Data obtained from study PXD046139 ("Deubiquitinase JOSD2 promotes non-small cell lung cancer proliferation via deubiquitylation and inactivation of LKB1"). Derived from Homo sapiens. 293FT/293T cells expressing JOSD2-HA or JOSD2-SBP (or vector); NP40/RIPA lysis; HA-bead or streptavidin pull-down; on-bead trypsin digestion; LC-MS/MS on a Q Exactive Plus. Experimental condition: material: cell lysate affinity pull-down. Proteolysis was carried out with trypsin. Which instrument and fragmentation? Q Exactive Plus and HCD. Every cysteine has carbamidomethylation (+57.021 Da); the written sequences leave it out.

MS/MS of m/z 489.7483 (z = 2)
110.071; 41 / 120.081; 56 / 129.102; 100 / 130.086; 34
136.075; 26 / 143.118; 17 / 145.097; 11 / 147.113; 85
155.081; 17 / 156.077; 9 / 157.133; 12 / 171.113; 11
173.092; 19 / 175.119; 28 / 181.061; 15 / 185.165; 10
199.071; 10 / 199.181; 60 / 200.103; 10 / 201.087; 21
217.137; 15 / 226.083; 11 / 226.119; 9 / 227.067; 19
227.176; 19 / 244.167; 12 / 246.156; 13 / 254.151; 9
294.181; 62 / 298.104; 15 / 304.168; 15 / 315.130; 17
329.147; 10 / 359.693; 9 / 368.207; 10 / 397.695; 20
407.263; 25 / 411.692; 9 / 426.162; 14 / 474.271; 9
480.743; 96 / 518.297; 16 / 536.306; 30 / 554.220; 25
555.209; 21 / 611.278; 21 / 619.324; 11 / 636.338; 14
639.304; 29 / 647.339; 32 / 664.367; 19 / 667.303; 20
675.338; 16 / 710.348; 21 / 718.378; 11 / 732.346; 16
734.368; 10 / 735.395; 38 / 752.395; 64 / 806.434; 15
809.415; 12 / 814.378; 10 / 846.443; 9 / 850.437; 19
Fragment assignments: 147.113: y1 +K; 294.181: y2 +F; 407.263: y3 +L; 536.306: y4 +E; 664.367: y5 +Q; 735.395: y6 +A; 368.207: y6++; 850.437: y7 +D; 315.130: b3 +QDA; 129.102: y1-H2O; 130.086: y1-NH3; 518.297: y4-H2O; 647.339: y5-NH3; 718.378: y6-NH3; 359.693: y6-NH3++; 226.083: b2-H2O; 227.067: b2-NH3; 298.104: b3-NH3; 426.162: b4-NH3; 554.220: b5-H2O; 555.209: b5-NH3; 667.303: b6-H2O; 814.378: b7-H2O; 480.743: parent-H2O++; 200.103: internal AQ; 329.147: internal AQE; 120.081: immonium F
Matches:
1. QDAQELFK, probability 99%
Modified residues: none
Chemical formula: C43H67N11O15
Theoretical neutral mass: 977.4818 Da
Mass error: +0.2 ppm
Matched intensity: 55%
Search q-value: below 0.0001
Order taken from the database: none